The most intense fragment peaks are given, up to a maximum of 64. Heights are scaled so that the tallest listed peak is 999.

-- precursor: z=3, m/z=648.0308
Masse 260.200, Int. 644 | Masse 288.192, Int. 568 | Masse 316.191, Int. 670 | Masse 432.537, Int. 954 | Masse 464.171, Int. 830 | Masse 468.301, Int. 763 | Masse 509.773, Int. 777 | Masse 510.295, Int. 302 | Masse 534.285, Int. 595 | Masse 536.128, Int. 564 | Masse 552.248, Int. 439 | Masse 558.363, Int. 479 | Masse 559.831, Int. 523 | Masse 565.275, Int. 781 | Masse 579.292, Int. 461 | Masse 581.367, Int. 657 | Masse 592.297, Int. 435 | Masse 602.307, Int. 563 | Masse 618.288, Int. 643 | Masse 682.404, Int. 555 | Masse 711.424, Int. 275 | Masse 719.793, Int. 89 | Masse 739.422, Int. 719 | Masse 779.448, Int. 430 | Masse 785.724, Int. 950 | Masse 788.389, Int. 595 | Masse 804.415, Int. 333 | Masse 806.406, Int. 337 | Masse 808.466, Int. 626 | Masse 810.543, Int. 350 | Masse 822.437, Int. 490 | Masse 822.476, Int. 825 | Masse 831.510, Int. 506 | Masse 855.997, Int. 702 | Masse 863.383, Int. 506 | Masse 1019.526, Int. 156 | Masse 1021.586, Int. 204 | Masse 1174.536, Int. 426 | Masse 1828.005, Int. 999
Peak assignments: 260.20: y2, 468.30: y4, 509.77: b8^2, 579.29: b5, 581.37: y5, 682.40: y11^2, 739.42: y12^2, 804.42: b7, 856.00: y14-NH3^2
Peptide candidates:
  VDLHNPQK[hydroxyisobutyryl]TLELAHLK (less likely)

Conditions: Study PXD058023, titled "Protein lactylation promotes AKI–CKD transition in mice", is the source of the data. This sample is of Mus musculus origin. The protease used was trypsin. Spectra were acquired on timsTOF Pro. Note that fragments of known charge are reported as if singly charged.